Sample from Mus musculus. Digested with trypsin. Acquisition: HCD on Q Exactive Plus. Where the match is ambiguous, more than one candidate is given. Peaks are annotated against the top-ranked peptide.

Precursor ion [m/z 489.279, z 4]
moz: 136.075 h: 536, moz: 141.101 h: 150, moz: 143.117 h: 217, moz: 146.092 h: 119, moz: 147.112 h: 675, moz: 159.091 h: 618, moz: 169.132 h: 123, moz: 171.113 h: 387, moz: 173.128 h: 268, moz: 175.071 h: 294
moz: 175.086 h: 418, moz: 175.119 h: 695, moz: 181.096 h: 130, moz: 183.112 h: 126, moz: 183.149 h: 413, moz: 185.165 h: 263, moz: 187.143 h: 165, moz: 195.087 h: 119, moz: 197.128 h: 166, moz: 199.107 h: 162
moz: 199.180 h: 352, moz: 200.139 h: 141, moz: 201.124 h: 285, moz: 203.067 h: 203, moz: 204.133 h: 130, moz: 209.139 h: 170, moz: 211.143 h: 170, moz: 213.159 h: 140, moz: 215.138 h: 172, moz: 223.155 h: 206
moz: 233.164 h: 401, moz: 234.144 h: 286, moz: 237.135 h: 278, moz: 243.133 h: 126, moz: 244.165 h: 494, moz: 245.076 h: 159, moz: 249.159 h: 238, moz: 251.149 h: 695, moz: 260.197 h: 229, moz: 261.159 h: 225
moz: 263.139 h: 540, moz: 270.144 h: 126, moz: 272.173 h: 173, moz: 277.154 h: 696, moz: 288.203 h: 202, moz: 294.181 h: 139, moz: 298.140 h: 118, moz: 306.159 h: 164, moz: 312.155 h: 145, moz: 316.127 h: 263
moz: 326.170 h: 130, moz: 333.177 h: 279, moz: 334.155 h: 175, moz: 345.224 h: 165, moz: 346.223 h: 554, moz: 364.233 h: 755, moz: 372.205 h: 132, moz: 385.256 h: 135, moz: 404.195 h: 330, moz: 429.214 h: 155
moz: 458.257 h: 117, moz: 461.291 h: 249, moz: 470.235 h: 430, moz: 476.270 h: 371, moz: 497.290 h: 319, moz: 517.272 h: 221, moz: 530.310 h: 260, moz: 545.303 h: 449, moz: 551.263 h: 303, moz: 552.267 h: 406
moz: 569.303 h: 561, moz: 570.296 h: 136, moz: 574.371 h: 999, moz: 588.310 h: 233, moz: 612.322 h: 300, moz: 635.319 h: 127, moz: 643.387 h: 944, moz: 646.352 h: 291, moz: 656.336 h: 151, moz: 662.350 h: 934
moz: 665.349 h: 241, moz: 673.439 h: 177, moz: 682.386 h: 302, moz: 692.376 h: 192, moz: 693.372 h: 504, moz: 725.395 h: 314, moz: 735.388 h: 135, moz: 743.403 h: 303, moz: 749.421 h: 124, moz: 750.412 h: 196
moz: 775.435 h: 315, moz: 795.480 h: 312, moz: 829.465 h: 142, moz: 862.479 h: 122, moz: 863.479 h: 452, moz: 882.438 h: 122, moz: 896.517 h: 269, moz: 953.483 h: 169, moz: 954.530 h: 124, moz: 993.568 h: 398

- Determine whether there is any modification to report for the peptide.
  Yes, namely carbamidomethylation on C8.

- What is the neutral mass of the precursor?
  Multiplying (m/z − 1.00728) by 4 gives a neutral mass of 1953.087 Da.

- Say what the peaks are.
  574.371,b5
364.233,b3
251.149,b2
147.112,y1
569.303,y5
346.223,b3-H2O
470.235,y4
993.568,y9
497.290,y9++
682.386,y6
333.177,y3
896.517,y8
461.291,b4
223.155,a2
673.439,b6

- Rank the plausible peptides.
  1) HLLPLVQC(+57.02)PTLIVHGEK (prob. 0.99)
Likely co-fragmented peptide: HVFIDLPTLQER [z=3] - y1 175.119, b2 237.135, y4 545.303, y5 646.352, b6 725.395, y6 743.403